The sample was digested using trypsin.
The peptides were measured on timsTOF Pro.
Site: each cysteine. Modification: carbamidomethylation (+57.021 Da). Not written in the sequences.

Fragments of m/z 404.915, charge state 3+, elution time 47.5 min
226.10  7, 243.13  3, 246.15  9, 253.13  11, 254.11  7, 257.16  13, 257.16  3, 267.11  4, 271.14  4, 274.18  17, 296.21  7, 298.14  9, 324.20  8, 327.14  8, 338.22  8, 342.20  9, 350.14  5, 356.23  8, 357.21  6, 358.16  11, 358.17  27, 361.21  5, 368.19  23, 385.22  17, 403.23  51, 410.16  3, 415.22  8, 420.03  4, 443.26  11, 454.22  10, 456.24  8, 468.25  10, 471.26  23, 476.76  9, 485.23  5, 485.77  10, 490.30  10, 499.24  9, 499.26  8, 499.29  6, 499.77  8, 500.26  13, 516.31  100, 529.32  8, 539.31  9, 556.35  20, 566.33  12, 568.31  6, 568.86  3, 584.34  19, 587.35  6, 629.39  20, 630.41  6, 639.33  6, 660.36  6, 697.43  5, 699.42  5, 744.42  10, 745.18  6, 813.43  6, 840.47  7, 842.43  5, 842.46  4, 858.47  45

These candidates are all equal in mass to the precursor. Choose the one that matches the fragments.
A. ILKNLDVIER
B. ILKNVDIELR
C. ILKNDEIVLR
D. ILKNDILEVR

Final answer: D, ILKNDILEVR.

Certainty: 99%
Explained peaks: 243.13 (internal LE) | 257.16 (y(2)-NH3) | 274.18 (y(2)) | 356.23 (internal LKN) | 358.17 (internal KND) | 385.22 (y(3)-H2O) | 403.23 (y(3)) | 471.26 (internal LKND) | 499.29 (y(4)-NH3) | 516.31 (y(4)) | 556.35 (a(5)) | 566.33 (b(5)-H2O) | 584.34 (b(5)) | 629.39 (y(5)) | 697.43 (b(6)) | 744.42 (y(6)) | 840.47 (y(7)-H2O) | 858.47 (y(7))